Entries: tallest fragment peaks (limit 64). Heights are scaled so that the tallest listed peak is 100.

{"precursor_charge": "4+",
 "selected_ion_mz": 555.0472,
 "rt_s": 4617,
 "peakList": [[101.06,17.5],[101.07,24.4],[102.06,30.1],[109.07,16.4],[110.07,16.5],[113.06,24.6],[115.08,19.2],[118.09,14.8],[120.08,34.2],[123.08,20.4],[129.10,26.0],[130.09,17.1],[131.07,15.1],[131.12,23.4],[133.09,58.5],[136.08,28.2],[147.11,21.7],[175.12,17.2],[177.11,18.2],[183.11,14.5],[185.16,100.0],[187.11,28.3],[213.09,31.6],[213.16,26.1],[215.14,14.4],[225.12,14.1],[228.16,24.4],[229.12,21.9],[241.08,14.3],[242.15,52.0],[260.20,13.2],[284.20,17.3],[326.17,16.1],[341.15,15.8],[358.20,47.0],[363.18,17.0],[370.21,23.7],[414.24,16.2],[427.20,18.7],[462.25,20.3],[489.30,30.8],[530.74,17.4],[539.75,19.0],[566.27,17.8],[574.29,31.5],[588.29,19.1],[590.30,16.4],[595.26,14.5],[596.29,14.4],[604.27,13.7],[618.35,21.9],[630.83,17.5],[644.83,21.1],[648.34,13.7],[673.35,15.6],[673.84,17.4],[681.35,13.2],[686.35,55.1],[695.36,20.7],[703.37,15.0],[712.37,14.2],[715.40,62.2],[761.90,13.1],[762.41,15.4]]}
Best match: LQQPDIVETLITLPETQLK with a calcium ion in place of two protons (+37.947 Da) (unlocalised)
Assignment confidence: probable, 90%
Labelled peaks:
m/z 147.11: y1
m/z 260.20: y2
m/z 489.30: y4
m/z 618.35: y5
m/z 715.40: y6
m/z 358.20: y6^2
m/z 712.37: y12^2
m/z 761.90: y13^2
m/z 242.15: b2
m/z 370.21: b3
m/z 129.10: y1-H2O
m/z 130.09: y1-NH3
m/z 703.37: y12-H2O^2
m/z 225.12: b2-NH3
m/z 326.17: int. PDI
m/z 341.15: int. QPD
m/z 101.07: Q immonium
m/z 102.06: E immonium

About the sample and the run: Protease used: trypsin. Acquisition details: instrument Q Exactive HF, fragmentation HCD.